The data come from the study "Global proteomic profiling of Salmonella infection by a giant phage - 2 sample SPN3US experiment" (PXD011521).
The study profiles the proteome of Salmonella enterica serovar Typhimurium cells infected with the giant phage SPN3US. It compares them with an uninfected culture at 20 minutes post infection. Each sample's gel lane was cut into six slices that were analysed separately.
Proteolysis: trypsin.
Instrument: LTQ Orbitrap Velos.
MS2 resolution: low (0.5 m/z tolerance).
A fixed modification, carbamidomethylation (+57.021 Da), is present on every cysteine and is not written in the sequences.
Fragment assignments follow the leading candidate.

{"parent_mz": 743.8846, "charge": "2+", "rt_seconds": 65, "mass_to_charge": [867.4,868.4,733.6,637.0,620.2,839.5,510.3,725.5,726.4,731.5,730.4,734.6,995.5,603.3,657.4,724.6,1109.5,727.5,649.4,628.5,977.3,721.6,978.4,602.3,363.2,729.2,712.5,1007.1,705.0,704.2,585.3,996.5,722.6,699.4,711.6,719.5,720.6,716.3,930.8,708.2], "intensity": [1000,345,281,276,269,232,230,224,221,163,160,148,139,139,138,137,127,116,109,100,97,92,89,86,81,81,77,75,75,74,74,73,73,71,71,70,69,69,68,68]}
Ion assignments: y3 at 363.2, y4 at 510.3, y5 at 657.4, y7 at 867.4, y8 at 995.5, y9 at 1109.5, y10^2 at 637.0, b5 at 620.2, b5-H2O at 602.3, b5-NH3 at 603.3, b6-H2O at 699.4, y7 iso1 at 868.4, y8 iso1 at 996.5
Peptide candidates:
  LTYNQPLFFTSR, probability 0.99
Modified residues: none; Chemical formula: C70H103N17O19; Calculated monoisotopic mass: 1485.7616 Da; Precursor error: -4.7 ppm; Intensity explained: 49%; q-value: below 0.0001; Precursor neutral mass: 1485.755 Da